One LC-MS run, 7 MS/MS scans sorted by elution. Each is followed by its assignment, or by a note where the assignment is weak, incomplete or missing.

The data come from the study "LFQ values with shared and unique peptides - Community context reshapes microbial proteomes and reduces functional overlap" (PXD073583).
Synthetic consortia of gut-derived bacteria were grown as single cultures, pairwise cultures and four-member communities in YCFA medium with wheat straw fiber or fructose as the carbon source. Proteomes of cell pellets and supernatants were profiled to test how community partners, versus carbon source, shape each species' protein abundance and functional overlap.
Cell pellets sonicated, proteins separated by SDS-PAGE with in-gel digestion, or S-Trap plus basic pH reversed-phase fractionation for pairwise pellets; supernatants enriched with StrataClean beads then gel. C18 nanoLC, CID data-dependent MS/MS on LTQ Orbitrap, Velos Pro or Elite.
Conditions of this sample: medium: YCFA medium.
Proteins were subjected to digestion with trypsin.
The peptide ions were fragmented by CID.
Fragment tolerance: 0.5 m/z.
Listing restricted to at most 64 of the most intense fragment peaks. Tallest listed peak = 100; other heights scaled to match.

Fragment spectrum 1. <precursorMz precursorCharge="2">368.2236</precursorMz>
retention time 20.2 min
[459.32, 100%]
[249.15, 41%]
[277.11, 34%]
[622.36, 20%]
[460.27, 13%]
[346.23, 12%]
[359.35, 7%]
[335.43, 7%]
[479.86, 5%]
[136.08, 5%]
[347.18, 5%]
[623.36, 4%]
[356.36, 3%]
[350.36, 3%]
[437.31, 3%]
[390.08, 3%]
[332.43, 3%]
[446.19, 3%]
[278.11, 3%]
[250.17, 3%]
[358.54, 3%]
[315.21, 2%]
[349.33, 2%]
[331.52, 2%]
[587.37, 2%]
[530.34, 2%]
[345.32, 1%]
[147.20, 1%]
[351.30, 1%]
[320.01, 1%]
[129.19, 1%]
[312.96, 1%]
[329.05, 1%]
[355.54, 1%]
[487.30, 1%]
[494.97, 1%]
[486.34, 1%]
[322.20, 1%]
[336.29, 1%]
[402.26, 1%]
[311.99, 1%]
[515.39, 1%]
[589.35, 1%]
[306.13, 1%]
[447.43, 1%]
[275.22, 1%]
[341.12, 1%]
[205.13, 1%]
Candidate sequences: no reliable match

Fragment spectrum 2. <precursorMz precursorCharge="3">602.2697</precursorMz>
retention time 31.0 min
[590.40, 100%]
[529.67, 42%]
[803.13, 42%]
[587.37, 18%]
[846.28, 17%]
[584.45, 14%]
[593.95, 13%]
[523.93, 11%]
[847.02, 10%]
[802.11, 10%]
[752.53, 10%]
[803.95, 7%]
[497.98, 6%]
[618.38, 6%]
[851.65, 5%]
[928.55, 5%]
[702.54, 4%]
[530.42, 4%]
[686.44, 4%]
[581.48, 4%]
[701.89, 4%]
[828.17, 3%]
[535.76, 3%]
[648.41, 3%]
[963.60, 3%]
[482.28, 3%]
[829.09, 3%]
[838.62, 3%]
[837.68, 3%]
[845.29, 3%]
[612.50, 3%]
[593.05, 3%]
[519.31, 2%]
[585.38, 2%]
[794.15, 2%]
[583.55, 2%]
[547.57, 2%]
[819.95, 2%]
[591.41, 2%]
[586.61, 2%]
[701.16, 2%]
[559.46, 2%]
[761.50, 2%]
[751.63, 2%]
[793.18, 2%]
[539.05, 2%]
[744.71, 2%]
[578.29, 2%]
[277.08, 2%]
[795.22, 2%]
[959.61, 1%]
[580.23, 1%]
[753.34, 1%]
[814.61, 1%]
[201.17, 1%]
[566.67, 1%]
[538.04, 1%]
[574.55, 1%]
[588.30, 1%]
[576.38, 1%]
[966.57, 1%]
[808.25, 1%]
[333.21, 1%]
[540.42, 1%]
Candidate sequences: no reliable match

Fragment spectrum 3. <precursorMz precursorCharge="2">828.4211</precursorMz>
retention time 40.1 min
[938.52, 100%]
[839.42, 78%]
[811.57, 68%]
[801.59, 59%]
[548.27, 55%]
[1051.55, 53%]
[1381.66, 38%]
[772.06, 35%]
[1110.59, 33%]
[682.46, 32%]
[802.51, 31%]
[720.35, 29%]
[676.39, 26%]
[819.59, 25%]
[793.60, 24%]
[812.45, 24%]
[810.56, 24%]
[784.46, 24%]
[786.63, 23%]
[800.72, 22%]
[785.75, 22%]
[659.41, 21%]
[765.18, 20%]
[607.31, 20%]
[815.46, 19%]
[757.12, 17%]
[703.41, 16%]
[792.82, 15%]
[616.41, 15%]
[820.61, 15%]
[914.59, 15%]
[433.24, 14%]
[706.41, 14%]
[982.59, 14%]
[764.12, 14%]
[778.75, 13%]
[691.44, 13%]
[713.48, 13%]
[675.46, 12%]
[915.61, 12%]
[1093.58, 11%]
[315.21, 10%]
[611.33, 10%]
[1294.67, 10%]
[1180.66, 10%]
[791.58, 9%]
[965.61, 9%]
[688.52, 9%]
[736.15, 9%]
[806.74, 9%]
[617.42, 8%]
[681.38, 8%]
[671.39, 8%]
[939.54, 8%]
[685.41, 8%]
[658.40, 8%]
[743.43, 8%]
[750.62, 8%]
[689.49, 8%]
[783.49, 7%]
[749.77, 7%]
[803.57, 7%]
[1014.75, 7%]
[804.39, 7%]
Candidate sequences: no confident match

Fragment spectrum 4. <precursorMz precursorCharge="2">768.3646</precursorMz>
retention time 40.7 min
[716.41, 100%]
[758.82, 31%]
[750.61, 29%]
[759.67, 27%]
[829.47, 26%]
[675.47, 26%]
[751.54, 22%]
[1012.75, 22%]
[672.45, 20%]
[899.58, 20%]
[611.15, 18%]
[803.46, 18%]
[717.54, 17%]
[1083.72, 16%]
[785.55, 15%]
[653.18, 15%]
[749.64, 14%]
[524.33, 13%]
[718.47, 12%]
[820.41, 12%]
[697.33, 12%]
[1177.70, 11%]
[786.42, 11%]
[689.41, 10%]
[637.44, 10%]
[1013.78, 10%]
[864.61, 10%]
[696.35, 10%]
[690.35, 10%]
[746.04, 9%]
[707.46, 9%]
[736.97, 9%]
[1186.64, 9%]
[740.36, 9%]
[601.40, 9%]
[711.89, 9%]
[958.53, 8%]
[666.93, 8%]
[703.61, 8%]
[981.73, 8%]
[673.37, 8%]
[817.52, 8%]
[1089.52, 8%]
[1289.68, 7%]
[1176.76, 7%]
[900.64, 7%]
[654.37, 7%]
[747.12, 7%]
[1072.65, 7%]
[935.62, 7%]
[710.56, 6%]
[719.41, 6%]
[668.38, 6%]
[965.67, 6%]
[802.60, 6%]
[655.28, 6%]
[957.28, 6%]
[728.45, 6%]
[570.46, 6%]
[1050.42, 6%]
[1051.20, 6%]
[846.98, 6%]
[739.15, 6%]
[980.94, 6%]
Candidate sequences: {"SVYNNEIPDEVEK": "99%"}
Modifications: none | Error: -0.3 ppm | Protein's organism: Butyrivibrio fibrisolvens
Peak labels: 601.40 is y(5)-H2O; 675.47 is y(11)^2; 689.41 is b(6)-H2O; 707.46 is b(6); 716.41 is y(6); 717.54 is y(6) isotope; 802.60 is b(7)-H2O; 803.46 is b(7)-NH3; 820.41 is b(7); 829.47 is y(7); 899.58 is b(8)-H2O; 900.64 is b(8)-H2O isotope; 958.53 is y(8); 1072.65 is y(9); 1186.64 is y(10)

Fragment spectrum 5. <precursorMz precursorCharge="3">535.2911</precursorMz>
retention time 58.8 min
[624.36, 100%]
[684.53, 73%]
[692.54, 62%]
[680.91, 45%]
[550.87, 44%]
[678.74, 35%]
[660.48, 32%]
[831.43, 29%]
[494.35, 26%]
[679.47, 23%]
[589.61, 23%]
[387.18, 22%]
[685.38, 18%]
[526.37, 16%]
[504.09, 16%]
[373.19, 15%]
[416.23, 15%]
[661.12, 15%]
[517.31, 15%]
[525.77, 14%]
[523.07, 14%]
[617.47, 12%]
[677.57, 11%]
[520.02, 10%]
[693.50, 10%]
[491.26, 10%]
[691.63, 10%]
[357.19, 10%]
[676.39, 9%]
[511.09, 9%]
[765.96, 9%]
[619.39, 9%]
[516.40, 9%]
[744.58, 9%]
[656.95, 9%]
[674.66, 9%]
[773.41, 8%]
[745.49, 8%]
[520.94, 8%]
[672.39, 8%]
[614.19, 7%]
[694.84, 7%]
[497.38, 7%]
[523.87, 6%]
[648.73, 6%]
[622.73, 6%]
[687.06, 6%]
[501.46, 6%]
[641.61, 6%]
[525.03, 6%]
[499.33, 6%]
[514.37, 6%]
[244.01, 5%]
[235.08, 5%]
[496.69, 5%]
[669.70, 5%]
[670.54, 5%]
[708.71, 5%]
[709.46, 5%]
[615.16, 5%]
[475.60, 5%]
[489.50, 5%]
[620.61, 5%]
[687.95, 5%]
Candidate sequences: {"GGEIFLRPDPYALR": "95%"}
Modifications: none | Error: -0.2 ppm | Protein's organism: Butyrivibrio fibrisolvens
Peak labels: 244.01 is b(3); 357.19 is b(4); 387.18 is b(7)^2; 416.23 is y(7)^2; 494.35 is y(8)^2; 504.09 is b(5); 550.87 is y(9)^2; 617.47 is b(6); 619.39 is y(5); 624.36 is y(10)^2; 680.91 is y(11)^2; 773.41 is b(7); 831.43 is y(7)

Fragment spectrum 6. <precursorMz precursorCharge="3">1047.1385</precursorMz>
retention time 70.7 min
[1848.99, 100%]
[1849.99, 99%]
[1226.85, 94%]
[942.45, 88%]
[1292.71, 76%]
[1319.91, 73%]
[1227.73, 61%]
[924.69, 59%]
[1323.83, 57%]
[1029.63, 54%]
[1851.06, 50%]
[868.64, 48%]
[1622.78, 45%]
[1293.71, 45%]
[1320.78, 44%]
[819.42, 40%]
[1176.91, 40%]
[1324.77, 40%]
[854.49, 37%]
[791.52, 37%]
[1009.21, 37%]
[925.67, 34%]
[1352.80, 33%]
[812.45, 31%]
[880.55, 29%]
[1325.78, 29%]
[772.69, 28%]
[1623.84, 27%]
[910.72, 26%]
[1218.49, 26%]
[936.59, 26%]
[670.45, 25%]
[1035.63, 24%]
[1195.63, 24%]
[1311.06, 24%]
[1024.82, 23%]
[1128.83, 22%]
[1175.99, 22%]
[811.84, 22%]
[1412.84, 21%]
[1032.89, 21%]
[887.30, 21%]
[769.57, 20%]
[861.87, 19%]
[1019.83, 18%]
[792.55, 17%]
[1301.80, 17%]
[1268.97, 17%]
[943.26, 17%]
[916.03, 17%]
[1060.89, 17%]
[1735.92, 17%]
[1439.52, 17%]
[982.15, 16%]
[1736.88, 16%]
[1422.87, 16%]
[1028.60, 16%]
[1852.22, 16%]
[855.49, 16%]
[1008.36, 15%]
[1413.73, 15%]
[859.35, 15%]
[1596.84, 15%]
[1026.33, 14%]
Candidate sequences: {"DTVWWTTEGYKNDNHPMTEETWATVK": "98%"}
Modifications: none | Error: -2.9 ppm | Protein's organism: Butyrivibrio fibrisolvens
Peak labels: 769.57 is b(19)^3; 772.69 is y(13)^2; 812.45 is b(20)^3; 887.30 is y(15)^2; 924.69 is b(15)^2; 1009.21 is y(25)^3; 1029.63 is b(17)-H2O^2; 1032.89 is y(17)^2; 1060.89 is y(18)^2; 1175.99 is y(20)^2; 1195.63 is y(10); 1226.85 is y(21)^2; 1268.97 is b(21)^2; 1292.71 is y(11); 1293.71 is y(11) isotope; 1319.91 is y(22)^2; 1352.80 is b(22)-H2O^2; 1412.84 is y(23)^2; 1596.84 is b(13)

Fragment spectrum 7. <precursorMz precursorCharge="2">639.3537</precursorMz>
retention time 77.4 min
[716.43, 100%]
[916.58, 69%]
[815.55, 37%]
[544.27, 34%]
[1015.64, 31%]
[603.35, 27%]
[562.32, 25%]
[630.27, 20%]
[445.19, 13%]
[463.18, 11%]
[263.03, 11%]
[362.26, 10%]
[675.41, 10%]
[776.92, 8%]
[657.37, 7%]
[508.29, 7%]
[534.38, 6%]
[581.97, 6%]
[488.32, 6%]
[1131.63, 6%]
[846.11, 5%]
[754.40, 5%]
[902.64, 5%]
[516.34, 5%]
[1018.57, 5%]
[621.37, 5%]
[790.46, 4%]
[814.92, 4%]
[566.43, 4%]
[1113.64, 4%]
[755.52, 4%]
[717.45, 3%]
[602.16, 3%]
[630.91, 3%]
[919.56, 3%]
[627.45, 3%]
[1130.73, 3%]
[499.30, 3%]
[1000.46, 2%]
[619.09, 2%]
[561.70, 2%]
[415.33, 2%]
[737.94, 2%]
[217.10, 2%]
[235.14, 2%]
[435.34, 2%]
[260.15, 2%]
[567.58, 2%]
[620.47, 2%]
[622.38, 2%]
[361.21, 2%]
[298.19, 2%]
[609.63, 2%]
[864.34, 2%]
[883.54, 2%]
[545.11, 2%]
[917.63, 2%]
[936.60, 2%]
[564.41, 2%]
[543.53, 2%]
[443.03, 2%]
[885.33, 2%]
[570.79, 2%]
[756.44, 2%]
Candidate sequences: {"VYVTVGGNDLLK": "90%"}
Modifications: none | Error: -7.7 ppm | Protein's organism: Roseburia intestinalis
Peak labels: 235.14 is a(2); 260.15 is y(2); 263.03 is b(2); 362.26 is b(3); 435.34 is a(4); 445.19 is b(4)-H2O; 463.18 is b(4); 488.32 is y(4); 508.29 is y(10)^2; 534.38 is a(5); 544.27 is b(5)-H2O; 545.11 is b(5)-H2O isotope; 562.32 is b(5); 630.27 is parent-H2O^2; 716.43 is y(7); 717.45 is y(7) isotope; 790.46 is b(8); 815.55 is y(8); 916.58 is y(9); 917.63 is y(9) isotope; 1000.46 is b(10)-H2O; 1015.64 is y(10); 1018.57 is b(10); 1113.64 is b(11)-H2O; 1131.63 is b(11)